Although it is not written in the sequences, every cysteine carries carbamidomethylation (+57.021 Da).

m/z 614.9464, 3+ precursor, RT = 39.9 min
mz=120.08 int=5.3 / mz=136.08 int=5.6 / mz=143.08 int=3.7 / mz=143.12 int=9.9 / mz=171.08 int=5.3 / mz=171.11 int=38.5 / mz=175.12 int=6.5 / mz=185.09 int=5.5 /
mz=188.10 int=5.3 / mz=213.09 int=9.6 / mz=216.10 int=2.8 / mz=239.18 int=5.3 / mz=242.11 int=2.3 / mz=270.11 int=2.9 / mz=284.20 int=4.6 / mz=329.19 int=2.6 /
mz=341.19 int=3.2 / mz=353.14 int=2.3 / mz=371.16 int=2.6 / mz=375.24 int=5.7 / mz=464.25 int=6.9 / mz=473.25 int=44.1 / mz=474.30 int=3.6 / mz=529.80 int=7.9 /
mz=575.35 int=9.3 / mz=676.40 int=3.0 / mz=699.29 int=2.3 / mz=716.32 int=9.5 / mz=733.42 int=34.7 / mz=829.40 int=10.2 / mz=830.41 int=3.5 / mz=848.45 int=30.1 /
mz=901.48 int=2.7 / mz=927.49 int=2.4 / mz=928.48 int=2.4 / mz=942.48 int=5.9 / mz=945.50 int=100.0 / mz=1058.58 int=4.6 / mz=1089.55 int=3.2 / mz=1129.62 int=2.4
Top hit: NTYGTGCFLLCNTGHK
Confidence: 90%
PTMs: only the fixed ones
Chemical formula: C78H119N23O25S2
Mass error: -0.8 ppm
Matched intensity: 13%
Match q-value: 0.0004
Source protein: Glycerol kinase (Gk, Q64516)
Position in protein: 283-298
Neutral mass: 1841.817 Da
Order not shown by the fragments: N1-T2, Y3-C7, C11-T13, G14-K16
Assignments:
mz=120.08 int=5.3 <F immonium> / mz=136.08 int=5.6 <Y immonium> / mz=143.08 int=3.7 <none> / mz=143.12 int=9.9 <none> / mz=171.08 int=5.3 <none> / mz=171.11 int=38.5 <none> / mz=175.12 int=6.5 <none> / mz=185.09 int=5.5 <none> /
mz=188.10 int=5.3 <a2> / mz=213.09 int=9.6 <none> / mz=216.10 int=2.8 <b2> / mz=239.18 int=5.3 <none> / mz=242.11 int=2.3 <none> / mz=270.11 int=2.9 <none> / mz=284.20 int=4.6 <none> / mz=329.19 int=2.6 <none> /
mz=341.19 int=3.2 <y3> / mz=353.14 int=2.3 <none> / mz=371.16 int=2.6 <none> / mz=375.24 int=5.7 <none> / mz=464.25 int=6.9 <none> / mz=473.25 int=44.1 <none> / mz=474.30 int=3.6 <none> / mz=529.80 int=7.9 <none> /
mz=575.35 int=9.3 <none> / mz=676.40 int=3.0 <none> / mz=699.29 int=2.3 <y6-NH3> / mz=716.32 int=9.5 <y6> / mz=733.42 int=34.7 <none> / mz=829.40 int=10.2 <y7> / mz=830.41 int=3.5 <none> / mz=848.45 int=30.1 <none> /
mz=901.48 int=2.7 <none> / mz=927.49 int=2.4 <none> / mz=928.48 int=2.4 <none> / mz=942.48 int=5.9 <y8> / mz=945.50 int=100.0 <none> / mz=1058.58 int=4.6 <none> / mz=1089.55 int=3.2 <y9> / mz=1129.62 int=2.4 <none>

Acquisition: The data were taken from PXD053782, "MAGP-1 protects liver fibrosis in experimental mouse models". The sample under study is from Mus musculus. Sample details: material: liver extracellular matrix scaffold; genotype: wild type (Mfap2+/+ littermate); treatment: carbon tetrachloride (CCl4) injection; time: 8 weeks of CCl4; extract: decellularized insoluble matrix, in-solution digest. The proteins underwent trypsin digestion. Note that the data were acquired on LTQ Orbitrap Elite with HCD fragmentation.